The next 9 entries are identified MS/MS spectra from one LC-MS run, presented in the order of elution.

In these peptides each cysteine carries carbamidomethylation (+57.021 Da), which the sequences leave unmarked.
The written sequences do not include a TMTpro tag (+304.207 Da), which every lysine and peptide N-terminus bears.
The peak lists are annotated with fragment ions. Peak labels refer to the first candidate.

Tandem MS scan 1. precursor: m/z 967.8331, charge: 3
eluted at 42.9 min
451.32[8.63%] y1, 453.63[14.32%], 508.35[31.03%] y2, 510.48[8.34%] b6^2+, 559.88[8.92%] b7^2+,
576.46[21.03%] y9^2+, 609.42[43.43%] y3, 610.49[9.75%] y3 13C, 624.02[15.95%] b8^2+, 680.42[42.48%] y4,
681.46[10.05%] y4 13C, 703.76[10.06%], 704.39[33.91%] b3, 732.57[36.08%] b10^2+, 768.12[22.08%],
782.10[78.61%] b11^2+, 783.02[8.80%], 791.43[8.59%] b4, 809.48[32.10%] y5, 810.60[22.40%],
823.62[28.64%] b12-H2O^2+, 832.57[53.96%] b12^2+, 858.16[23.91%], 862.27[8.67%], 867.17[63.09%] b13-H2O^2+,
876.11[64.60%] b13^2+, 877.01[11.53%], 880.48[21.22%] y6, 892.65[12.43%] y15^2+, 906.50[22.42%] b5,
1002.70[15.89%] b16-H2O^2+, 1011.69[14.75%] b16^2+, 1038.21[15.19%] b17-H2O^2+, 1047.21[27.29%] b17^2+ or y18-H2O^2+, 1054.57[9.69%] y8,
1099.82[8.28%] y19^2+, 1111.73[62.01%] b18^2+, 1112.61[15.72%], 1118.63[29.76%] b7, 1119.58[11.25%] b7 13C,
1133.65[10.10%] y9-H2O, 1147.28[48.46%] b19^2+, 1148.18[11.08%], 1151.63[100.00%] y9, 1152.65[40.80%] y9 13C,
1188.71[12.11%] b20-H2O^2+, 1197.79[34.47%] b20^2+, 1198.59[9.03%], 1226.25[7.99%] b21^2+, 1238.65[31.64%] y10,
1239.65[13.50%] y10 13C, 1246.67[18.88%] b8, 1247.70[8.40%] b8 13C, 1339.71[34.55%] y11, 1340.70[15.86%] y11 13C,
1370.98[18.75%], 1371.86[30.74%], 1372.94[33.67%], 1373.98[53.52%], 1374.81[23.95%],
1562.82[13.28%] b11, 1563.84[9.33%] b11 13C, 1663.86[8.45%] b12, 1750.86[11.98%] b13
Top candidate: RQDSDLVQCGVTSPSSAEATGK
Assignment confidence: secure, 99%
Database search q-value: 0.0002

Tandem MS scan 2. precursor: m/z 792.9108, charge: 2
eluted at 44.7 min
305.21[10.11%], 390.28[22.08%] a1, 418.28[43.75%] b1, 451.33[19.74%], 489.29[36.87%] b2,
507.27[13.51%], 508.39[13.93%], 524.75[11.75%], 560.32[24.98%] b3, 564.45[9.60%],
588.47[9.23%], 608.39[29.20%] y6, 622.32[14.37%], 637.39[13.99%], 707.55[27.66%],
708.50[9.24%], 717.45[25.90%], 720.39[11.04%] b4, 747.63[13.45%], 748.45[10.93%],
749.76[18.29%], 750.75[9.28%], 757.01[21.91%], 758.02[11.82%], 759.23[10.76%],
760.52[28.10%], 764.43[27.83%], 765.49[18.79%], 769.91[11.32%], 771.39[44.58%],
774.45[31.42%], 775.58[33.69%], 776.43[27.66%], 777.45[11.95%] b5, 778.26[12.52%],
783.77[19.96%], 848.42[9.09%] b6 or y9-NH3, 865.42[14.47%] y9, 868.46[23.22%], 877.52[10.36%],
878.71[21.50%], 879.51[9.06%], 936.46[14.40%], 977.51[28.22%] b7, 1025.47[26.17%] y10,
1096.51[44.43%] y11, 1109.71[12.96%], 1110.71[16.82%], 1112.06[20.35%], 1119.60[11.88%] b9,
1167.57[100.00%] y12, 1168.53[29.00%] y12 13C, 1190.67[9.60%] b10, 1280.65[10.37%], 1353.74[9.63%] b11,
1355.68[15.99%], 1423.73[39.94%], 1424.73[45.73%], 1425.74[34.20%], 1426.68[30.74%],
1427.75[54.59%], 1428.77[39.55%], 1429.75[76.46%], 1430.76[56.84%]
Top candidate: LAACGAEAAAYGR
Assignment confidence: secure, 99%
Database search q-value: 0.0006

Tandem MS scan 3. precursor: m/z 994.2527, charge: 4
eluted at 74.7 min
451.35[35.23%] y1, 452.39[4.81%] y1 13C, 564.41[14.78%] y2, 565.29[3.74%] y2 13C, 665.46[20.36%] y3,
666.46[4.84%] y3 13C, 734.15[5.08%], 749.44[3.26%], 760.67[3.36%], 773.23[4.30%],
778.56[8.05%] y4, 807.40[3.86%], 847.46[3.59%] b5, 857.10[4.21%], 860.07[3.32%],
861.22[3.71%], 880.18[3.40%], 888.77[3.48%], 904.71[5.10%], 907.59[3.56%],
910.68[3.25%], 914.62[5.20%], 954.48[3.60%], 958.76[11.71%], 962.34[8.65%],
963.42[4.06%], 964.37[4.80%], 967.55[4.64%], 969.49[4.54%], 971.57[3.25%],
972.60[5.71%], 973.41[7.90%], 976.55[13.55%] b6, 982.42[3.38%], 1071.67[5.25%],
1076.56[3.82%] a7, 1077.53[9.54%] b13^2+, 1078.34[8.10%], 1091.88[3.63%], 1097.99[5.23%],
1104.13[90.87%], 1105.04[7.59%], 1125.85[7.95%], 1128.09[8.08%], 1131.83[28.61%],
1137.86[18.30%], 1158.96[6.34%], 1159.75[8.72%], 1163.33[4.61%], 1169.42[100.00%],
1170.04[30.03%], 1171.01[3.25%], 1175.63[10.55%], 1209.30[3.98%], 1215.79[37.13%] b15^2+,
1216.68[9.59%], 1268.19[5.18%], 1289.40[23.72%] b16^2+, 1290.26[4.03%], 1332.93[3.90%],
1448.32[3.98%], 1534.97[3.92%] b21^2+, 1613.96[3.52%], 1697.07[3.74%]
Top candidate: DGEQIEQEEDDEKYIFSDDSSQLTIK
Assignment confidence: secure, 99%
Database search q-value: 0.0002

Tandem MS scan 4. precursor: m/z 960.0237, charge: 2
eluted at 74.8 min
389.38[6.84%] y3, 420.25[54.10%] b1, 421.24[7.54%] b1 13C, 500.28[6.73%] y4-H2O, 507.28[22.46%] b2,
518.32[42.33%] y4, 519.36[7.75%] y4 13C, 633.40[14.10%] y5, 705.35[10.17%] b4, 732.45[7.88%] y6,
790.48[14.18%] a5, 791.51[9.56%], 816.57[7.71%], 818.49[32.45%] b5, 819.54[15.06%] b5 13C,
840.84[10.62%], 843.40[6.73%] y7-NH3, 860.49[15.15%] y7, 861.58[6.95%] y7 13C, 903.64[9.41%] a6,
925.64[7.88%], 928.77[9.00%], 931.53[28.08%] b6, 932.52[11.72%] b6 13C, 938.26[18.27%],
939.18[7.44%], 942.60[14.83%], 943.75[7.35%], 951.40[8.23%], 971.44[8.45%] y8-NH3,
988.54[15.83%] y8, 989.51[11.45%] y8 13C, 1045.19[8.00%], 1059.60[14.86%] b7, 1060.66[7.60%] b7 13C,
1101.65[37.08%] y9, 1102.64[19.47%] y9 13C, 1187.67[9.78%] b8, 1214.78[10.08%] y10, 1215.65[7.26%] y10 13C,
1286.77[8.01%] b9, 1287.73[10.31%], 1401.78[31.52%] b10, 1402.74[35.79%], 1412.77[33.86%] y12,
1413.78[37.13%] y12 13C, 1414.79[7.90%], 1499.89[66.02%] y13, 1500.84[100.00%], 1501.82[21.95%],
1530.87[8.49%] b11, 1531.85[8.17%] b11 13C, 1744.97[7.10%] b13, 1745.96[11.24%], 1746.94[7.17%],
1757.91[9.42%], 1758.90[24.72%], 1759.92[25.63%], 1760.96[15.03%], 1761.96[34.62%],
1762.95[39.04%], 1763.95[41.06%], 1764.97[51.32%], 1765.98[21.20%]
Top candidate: DSPTILQQVDETLR
Assignment confidence: secure, 99%
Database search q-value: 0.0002

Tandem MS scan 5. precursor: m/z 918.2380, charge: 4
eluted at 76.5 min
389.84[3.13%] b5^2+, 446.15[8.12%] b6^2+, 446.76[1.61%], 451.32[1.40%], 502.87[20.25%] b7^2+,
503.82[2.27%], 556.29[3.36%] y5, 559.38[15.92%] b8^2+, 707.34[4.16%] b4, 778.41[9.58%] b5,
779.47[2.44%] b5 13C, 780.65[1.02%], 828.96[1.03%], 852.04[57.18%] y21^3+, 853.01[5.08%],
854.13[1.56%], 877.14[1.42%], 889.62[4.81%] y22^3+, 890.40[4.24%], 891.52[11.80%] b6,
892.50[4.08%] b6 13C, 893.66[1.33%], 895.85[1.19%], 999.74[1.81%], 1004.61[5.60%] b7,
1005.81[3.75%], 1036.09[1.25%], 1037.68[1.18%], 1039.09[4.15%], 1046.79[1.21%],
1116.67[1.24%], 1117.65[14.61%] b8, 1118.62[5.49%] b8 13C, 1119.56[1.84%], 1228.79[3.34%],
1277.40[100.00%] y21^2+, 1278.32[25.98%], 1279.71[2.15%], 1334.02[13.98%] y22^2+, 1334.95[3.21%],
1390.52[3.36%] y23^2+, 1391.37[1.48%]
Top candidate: SGEEALIIPPDAVAVDCKDPDDVVPVGQR
Assignment confidence: probable, 90%
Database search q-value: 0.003

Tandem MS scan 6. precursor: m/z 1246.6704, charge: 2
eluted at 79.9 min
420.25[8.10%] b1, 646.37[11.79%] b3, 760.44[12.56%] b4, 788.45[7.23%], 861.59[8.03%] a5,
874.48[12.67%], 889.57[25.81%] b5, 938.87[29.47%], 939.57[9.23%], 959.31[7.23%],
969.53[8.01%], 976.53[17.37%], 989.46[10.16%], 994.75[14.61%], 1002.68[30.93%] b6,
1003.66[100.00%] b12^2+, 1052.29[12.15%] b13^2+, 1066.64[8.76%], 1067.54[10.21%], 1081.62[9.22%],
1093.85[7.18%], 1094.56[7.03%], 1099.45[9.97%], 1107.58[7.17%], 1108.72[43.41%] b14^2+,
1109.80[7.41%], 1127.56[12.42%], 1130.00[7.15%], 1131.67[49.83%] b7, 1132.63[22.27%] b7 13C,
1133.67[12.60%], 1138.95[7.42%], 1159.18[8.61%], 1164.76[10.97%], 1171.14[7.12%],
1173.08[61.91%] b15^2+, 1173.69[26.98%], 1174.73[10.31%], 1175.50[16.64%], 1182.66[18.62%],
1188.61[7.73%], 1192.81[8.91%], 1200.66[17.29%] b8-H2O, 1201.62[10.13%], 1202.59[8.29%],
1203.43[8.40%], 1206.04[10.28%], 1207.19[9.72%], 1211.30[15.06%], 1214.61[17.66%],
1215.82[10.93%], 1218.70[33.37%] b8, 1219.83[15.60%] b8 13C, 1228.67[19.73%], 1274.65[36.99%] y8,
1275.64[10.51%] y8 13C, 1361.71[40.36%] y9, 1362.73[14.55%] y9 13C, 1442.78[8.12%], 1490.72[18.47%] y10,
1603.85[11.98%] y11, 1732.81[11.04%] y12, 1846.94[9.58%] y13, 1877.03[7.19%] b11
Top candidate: DLLNELESPKEEPIEE
Assignment confidence: secure, 99%
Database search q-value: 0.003

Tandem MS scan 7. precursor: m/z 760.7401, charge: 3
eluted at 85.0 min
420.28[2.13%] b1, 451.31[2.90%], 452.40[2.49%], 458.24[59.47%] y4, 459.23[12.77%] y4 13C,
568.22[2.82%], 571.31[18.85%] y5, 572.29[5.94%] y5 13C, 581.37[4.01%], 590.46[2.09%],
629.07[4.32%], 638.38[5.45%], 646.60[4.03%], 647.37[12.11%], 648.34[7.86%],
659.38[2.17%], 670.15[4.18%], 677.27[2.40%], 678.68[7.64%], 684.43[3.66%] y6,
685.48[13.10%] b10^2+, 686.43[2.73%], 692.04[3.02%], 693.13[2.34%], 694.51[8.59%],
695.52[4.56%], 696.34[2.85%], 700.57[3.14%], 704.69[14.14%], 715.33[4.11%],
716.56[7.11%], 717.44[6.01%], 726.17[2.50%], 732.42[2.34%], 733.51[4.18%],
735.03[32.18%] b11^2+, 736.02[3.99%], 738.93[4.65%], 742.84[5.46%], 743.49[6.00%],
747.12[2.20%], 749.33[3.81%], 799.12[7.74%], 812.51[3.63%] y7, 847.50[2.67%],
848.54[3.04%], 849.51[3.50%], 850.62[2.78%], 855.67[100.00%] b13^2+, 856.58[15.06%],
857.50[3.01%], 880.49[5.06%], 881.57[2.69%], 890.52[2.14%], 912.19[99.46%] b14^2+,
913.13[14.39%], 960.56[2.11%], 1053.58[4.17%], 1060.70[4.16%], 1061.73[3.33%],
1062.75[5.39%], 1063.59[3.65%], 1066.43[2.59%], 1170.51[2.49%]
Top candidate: DSAVASEYELVQLLPGER
Assignment confidence: probable, 90%
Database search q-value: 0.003

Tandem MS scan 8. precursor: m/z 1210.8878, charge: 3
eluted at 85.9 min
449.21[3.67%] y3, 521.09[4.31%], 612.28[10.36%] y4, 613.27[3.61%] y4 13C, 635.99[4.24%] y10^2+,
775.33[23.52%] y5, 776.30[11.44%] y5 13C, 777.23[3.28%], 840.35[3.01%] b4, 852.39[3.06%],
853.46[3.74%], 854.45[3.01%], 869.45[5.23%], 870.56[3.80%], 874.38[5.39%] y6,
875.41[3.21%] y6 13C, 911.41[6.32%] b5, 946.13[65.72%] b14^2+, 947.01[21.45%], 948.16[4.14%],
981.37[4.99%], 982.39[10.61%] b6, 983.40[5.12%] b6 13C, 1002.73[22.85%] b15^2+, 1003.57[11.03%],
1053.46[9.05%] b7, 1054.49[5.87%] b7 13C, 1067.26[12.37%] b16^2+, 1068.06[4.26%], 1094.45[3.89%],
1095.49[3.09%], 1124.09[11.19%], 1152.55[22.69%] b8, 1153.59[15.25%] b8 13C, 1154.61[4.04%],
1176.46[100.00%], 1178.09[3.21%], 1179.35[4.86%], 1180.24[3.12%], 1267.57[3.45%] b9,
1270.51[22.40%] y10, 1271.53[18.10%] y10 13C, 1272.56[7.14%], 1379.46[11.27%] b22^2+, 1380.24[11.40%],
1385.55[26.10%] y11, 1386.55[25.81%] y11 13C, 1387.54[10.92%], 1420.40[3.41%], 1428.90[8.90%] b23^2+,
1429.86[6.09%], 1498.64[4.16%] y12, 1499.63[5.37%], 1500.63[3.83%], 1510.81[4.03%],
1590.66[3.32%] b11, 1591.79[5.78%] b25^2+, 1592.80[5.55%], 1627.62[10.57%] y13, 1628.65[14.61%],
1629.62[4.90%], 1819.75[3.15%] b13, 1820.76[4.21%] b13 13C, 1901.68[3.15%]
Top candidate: EENYAAAVDCYTQAIELDPNNAVYYCNR
Assignment confidence: secure, 99%
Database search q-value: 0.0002

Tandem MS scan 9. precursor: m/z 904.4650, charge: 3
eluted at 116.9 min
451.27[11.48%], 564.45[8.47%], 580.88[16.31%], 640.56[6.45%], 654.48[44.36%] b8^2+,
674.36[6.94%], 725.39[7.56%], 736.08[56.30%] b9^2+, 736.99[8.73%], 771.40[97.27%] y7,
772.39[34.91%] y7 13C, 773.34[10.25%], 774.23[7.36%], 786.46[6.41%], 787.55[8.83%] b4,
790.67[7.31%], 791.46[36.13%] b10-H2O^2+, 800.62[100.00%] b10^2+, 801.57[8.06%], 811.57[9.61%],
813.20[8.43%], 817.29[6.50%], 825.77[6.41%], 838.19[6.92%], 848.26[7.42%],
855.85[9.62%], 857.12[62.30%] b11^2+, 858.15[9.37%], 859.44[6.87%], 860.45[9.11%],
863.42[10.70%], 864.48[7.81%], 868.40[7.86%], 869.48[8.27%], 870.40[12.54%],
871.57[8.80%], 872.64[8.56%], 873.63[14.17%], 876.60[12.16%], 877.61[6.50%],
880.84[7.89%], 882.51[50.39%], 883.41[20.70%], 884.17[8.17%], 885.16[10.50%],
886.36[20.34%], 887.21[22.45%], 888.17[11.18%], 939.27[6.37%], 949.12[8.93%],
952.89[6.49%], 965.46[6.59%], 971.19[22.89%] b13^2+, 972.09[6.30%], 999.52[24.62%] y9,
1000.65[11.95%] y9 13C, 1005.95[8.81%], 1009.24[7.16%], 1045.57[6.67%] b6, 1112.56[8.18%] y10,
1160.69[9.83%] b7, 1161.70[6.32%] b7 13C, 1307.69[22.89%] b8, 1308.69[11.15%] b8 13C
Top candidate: LQQLEEDFYELVEPAEVAER
Assignment confidence: probable, 90%
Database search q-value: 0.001

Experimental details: Sampled organism(s): Homo sapiens. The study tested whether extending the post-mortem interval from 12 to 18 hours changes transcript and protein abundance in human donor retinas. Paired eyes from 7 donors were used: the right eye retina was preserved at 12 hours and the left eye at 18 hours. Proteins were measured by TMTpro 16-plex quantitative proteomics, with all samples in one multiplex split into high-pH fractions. Recorded for this sample: material: retina (macular punch inferior to fovea); mixed in multiplex: post-mortem interval 12 h and 18 h, 7 donors; fraction: high pH fraction 21% acetonitrile. Cleavage enzyme: trypsin. The instrument in this experiment was Orbitrap Eclipse; ions were fragmented by CID. Fragment masses are of low resolution, good to about 0.5 m/z.